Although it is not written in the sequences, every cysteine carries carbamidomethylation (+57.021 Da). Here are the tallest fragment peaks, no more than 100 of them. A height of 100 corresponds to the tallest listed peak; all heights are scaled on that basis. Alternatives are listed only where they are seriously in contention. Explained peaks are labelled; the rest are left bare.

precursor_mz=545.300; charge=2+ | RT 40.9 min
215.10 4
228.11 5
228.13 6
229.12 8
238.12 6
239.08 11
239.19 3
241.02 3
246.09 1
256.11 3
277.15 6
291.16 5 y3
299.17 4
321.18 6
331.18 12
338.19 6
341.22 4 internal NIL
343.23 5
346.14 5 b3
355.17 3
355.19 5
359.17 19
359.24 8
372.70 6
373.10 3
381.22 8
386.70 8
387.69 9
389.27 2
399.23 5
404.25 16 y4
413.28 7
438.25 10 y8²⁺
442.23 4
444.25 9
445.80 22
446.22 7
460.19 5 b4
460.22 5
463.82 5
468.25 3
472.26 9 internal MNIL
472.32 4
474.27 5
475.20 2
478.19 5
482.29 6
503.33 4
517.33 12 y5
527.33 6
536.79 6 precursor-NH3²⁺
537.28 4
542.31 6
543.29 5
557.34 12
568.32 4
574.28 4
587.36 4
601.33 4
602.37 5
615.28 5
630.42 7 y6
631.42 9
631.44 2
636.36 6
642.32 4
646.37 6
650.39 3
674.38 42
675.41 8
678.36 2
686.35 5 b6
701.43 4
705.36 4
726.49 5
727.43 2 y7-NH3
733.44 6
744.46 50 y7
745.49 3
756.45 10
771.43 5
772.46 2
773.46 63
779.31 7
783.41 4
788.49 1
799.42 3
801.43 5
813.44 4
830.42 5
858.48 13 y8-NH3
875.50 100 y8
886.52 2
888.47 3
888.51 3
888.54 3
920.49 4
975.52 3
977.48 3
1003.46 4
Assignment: DVMNILISGK, 99%
Matched intensity: 31%; Bonds covered: 6 of 9; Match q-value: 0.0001; From protein: Endolytic murein transglycosylase (mltG, Q57EQ5); Observed mass: 1088.585 Da; Order taken from the database: D1-V2, S8-K10

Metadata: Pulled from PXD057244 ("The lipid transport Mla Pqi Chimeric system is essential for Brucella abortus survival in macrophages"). The biological source of the sample is Brucella abortus. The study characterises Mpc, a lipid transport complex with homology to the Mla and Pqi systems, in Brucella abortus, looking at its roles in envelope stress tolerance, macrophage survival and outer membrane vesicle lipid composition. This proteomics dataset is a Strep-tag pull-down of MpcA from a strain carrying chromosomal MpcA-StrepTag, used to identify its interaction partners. The sample: material: cell lysate; extract: Strep-tag affinity pull-down of MpcA (MagStrep XT beads). The digesting enzyme was trypsin. The instrument used was timsTOF Pro.